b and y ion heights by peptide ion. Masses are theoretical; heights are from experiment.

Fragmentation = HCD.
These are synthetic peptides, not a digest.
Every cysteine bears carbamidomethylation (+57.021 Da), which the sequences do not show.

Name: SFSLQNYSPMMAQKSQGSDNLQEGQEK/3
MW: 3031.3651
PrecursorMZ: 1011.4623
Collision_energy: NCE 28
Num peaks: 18
235.108 30 b2
322.140 39 b3
461.235 26 y4
590.278 16 y5
718.337 11 y6
774.368 13 y14^2+
840.389 11 b7
873.916 23 y16^2+
927.421 12 b8
945.464 23 y8
1053.483 100 y19^2+
1096.999 65 y20^2+
1178.531 30 y21^2+
1204.544 26 y11
1235.552 36 y22^2+
1332.603 11 y12
1356.124 11 y24^2+
1419.635 27 y13

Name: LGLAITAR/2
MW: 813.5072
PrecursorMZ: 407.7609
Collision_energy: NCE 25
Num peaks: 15
171.113 17 b2
175.119 5 y1
230.648 2 y4^2+
246.156 4 y2
266.166 1 y5^2+
284.197 22 b3
322.708 11 y6^2+
347.204 31 y3
351.219 1 y7^2+
355.234 14 b4
460.288 67 y4
468.318 2 b5
531.325 100 y5
644.409 26 y6
701.430 74 y7

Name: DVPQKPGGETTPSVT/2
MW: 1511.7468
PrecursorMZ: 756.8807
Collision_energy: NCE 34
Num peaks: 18
120.066 9 y1
215.103 22 b2
219.134 28 y2
306.166 5 y3
312.155 3 b3
403.219 100 y4
504.266 8 y5
568.309 2 b5
647.817 2 b13^2+
649.833 25 y13^2+
791.378 2 y8
908.447 2 b9
945.452 14 y10
1009.495 3 b10
1073.547 9 y11
1110.543 11 b11
1294.627 4 b13
1298.659 11 y13

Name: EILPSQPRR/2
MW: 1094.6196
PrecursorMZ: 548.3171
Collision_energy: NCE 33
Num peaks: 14
175.119 41 y1
243.134 79 b2
322.185 2 y5^2+
356.218 7 b3
370.712 100 y6^2+
427.254 53 y7^2+
428.273 16 y3
483.796 35 y8^2+
540.303 30 b5
556.331 2 y4
643.363 8 y5
740.416 91 y6
853.500 16 y7
921.515 12 b8

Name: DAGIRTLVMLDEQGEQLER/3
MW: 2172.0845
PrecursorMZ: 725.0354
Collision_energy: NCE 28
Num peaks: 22
175.119 35 y1
187.071 5 b2
304.162 19 y2
357.177 34 b4
417.246 16 y3
430.217 8 y7^2+
479.263 6 b9^2+
535.805 5 b10^2+
545.304 34 y4
674.347 20 y5
727.410 23 b7
731.368 100 y6
826.478 87 b8
859.427 43 y7
935.472 7 b17^2+
957.519 76 b9
965.507 16 y16^2+
988.469 19 y8
1070.603 35 b10
1103.496 32 y9
1185.630 27 b11
1216.580 7 y10

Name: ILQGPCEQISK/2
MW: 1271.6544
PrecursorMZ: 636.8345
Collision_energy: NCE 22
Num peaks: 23
147.113 3 y1
227.175 25 b2
234.145 12 y2
347.229 4 y3
355.234 29 b3
412.255 8 b4
431.210 3 y7^2+
459.721 1 y8^2+
475.287 3 y4
509.308 1 b5
523.750 100 y9^2+
580.292 22 y10^2+
604.330 3 y5
669.339 1 b6
764.361 1 y6
798.381 1 b7
861.413 16 y7
918.435 54 y8
926.440 1 b8
1039.524 4 b9
1046.494 18 y9
1126.556 1 b10
1159.578 1 y10